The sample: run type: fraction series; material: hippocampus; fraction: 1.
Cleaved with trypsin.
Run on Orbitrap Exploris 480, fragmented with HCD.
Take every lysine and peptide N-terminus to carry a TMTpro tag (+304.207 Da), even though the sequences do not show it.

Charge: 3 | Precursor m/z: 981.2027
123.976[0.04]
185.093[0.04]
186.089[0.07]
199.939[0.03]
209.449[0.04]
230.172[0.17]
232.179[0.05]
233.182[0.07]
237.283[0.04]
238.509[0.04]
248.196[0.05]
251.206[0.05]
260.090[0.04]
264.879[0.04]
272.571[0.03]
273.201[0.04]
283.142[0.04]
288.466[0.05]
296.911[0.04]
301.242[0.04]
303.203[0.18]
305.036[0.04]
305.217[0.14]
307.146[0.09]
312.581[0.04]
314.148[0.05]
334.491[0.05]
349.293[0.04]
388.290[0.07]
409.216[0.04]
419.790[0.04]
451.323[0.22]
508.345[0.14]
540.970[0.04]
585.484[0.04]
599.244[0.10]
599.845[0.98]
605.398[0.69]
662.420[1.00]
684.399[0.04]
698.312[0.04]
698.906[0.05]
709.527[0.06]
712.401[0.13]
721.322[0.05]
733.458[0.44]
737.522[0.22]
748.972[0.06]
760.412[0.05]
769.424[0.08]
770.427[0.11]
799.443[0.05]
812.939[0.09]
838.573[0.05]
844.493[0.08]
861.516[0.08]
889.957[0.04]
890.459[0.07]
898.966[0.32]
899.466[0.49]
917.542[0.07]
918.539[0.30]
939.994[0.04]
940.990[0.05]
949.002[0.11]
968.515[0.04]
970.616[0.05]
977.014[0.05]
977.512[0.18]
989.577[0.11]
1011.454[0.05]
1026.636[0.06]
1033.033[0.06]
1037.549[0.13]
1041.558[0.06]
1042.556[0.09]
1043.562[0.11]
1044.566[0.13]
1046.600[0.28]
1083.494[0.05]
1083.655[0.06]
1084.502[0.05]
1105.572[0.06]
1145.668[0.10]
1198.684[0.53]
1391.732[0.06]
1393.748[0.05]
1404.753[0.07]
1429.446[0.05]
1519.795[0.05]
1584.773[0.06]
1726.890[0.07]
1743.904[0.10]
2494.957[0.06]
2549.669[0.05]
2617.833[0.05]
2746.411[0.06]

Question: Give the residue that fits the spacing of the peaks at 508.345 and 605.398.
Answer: Measured gap 97.053 versus residue mass 97.053: a match to proline (P).

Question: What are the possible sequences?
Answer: KTMGGDPQNSGDVGAGQAGPGK (99%)

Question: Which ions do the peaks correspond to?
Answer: 451.323: y1, 508.345: y2, 605.398: y3, 303.203: y3++, 662.420: y4, 733.458: y5, 861.516: y6, 918.539: y7, 989.577: y8, 1046.600: y9, 1145.668: y10, 1404.753: y13, 1743.904: y16, 737.522: b1, 838.573: b2, 419.790: b2++, 1026.636: b4, 1083.655: b5, 1198.684: b6, 599.845: b6++, 712.401: b8++, 769.424: b9++, 812.939: b10++, 898.966: b12++, 977.014: b14++, 844.493: y6-NH3, 1726.890: y16-NH3, 760.412: b9-H2O++, 889.957: b12-H2O++, 890.459: b12-NH3++, 939.994: b13-NH3++, 709.527: a1, 186.089: int GQ, 260.090: int SGD, 283.142: int AGPG, 314.148: int GAGQ, 599.244: int PQNSGD, 305.217: tag ion, 899.466: b12++ 13C

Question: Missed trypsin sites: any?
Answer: Yes, 1: after K1.